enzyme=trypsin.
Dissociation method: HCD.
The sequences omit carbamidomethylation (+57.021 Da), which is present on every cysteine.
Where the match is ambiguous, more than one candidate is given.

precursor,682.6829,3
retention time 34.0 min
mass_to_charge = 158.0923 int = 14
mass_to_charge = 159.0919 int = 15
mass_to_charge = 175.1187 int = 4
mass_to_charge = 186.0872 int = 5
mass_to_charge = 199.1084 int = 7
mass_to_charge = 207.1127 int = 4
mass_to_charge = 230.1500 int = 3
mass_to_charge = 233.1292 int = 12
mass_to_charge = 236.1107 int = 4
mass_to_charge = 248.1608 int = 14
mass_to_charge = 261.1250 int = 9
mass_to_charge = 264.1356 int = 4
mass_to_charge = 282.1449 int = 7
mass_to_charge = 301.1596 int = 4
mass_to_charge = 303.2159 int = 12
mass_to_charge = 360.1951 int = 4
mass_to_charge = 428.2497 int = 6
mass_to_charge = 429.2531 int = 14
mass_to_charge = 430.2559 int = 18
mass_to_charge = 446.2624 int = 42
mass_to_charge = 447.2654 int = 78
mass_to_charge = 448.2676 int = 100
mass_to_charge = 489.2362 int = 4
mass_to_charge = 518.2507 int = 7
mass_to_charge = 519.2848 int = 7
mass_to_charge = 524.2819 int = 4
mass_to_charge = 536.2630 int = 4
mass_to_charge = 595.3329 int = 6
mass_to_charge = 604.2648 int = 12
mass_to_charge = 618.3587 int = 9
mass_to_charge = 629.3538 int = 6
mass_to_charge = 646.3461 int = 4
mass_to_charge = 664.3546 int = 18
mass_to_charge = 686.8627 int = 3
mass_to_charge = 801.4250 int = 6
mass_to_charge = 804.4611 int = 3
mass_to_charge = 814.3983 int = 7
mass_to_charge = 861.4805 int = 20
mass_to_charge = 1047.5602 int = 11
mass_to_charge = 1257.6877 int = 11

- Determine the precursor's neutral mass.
  2045.027 Da [(m/z − 1.00728) × 3].

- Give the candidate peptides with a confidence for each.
  1) NAPYIDDPLWGSVVTDKR (prob. 99%)

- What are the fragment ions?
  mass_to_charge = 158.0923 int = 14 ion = a2
mass_to_charge = 159.0919 int = 15 ion = W immonium
mass_to_charge = 175.1187 int = 4 ion = y1
mass_to_charge = 186.0872 int = 5 ion = b2
mass_to_charge = 199.1084 int = 7 ion = unknown
mass_to_charge = 207.1127 int = 4 ion = unknown
mass_to_charge = 230.1500 int = 3 ion = unknown
mass_to_charge = 233.1292 int = 12 ion = unknown
mass_to_charge = 236.1107 int = 4 ion = unknown
mass_to_charge = 248.1608 int = 14 ion = unknown
mass_to_charge = 261.1250 int = 9 ion = unknown
mass_to_charge = 264.1356 int = 4 ion = unknown
mass_to_charge = 282.1449 int = 7 ion = unknown
mass_to_charge = 301.1596 int = 4 ion = unknown
mass_to_charge = 303.2159 int = 12 ion = y2
mass_to_charge = 360.1951 int = 4 ion = unknown
mass_to_charge = 428.2497 int = 6 ion = unknown
mass_to_charge = 429.2531 int = 14 ion = unknown
mass_to_charge = 430.2559 int = 18 ion = unknown
mass_to_charge = 446.2624 int = 42 ion = unknown
mass_to_charge = 447.2654 int = 78 ion = unknown
mass_to_charge = 448.2676 int = 100 ion = unknown
mass_to_charge = 489.2362 int = 4 ion = int(PYID)
mass_to_charge = 518.2507 int = 7 ion = unknown
mass_to_charge = 519.2848 int = 7 ion = y4
mass_to_charge = 524.2819 int = 4 ion = y9^2
mass_to_charge = 536.2630 int = 4 ion = unknown
mass_to_charge = 595.3329 int = 6 ion = unknown
mass_to_charge = 604.2648 int = 12 ion = int(PYIDD)
mass_to_charge = 618.3587 int = 9 ion = y5
mass_to_charge = 629.3538 int = 6 ion = y11^2
mass_to_charge = 646.3461 int = 4 ion = unknown
mass_to_charge = 664.3546 int = 18 ion = unknown
mass_to_charge = 686.8627 int = 3 ion = y12^2
mass_to_charge = 801.4250 int = 6 ion = unknown
mass_to_charge = 804.4611 int = 3 ion = y7
mass_to_charge = 814.3983 int = 7 ion = unknown
mass_to_charge = 861.4805 int = 20 ion = y8
mass_to_charge = 1047.5602 int = 11 ion = y9
mass_to_charge = 1257.6877 int = 11 ion = y11